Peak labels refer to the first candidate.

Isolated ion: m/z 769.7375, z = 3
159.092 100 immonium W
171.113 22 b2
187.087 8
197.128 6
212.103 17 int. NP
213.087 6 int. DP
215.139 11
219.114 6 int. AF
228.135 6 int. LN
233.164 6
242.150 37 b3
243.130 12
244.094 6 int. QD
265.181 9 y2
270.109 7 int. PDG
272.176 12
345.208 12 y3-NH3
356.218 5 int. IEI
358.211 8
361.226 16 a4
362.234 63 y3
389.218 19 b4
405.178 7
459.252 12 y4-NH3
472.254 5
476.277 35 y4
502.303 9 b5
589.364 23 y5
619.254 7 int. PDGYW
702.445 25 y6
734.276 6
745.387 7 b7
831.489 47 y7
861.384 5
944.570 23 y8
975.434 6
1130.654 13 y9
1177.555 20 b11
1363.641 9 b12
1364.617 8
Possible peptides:
- GLAFIQDPDGYWIEILNPNK(+4) (firm, 99%)
Modified residues: a SILAC label on K20 | Intensity explained: 85% | From protein: Lactoylglutathione lyase (GLO1, Q04760) | Position in protein: 160-179 | Protein's organism: Homo sapiens

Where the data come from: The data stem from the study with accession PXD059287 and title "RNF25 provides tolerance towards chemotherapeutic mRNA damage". Sample species: Homo sapiens. For digestion, trypsin was used. Run on Q Exactive Plus, fragmented with HCD.